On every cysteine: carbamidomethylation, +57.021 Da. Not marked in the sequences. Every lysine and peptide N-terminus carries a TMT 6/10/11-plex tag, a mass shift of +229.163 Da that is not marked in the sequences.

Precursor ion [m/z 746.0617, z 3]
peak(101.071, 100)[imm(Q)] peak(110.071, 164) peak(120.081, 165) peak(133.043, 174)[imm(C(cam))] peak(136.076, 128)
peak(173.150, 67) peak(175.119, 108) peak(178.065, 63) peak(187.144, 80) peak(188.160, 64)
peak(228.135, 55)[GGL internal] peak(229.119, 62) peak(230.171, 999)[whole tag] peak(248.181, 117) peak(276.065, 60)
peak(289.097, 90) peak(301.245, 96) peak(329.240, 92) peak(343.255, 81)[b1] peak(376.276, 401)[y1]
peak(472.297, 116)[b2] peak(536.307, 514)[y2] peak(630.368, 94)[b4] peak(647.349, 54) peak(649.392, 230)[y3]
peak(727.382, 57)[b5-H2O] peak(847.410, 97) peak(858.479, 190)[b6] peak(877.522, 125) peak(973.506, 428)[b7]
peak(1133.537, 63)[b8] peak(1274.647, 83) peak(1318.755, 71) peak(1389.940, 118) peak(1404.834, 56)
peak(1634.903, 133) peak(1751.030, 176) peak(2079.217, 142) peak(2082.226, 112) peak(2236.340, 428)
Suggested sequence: LEGTDLDCQVGGLICK (confidence 0.99)
PTMs: only the fixed ones
Matched intensity: 54%
Backbone bonds with an ion: 9 of 15
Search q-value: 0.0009
Protein: Pre-mRNA-splicing factor ATP-dependent RNA helicase PRP16 (DHX38, Q92620)
Order not shown by the fragments: G3-T4, D5-L6, Q9-L13

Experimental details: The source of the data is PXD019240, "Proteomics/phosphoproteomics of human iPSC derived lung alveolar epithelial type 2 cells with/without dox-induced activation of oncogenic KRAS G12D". Organism: Homo sapiens. The sample: strain: iPSC line with NKX2-1 GFP and SFTPC tdTomato reporters; material: iPSC-derived alveolar epithelial type 2 cells; genotype: doxycycline-inducible KRAS G12D in AAVS1; extract: whole proteome; tmt mix: doxycycline vs vehicle. Proteins were proteolysed with trypsin. Mass spectrometer used: Q Exactive HF-X. Fragments with a clear isotope pattern were recalculated as singly charged ions.